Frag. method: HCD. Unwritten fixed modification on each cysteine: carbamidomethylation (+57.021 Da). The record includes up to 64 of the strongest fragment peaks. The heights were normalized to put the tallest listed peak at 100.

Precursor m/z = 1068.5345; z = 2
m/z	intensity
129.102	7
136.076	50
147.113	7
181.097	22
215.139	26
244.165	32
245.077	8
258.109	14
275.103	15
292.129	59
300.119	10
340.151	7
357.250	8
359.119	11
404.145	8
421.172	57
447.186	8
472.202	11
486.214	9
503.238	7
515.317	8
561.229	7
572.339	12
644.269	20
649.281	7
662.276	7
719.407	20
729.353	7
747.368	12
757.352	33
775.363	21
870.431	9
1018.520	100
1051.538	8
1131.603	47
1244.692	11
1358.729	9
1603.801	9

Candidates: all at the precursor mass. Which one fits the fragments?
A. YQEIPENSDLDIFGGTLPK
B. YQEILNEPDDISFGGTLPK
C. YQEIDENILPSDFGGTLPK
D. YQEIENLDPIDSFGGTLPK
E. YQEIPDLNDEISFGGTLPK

Selected: C, YQEIDENILPSDFGGTLPK.

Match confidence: 99%
Matched peaks:
- 1018.520: y10+
- 292.129: b2+
- 421.172: b3+
- 136.076: Imm-Y
- 1131.603: y11+
- 244.165: y2+
- 215.139: internal TL
- 719.407: y7+
- 275.103: b2-NH3+
- 258.109: internal QE
- 572.339: y6+
- 359.119: internal DEN
- 1244.692: y12+
- 472.202: internal IDEN
- 300.119: internal PSD
- 1358.729: y13+
- 447.186: internal PSDF
- 245.077: internal DE
- 515.317: y5+
- 357.250: y3+
- 404.145: b3-NH3+
- 147.113: y1+
- 129.102: y1-H2O+
- 561.229: internal PSDFGG
- 649.281: b5+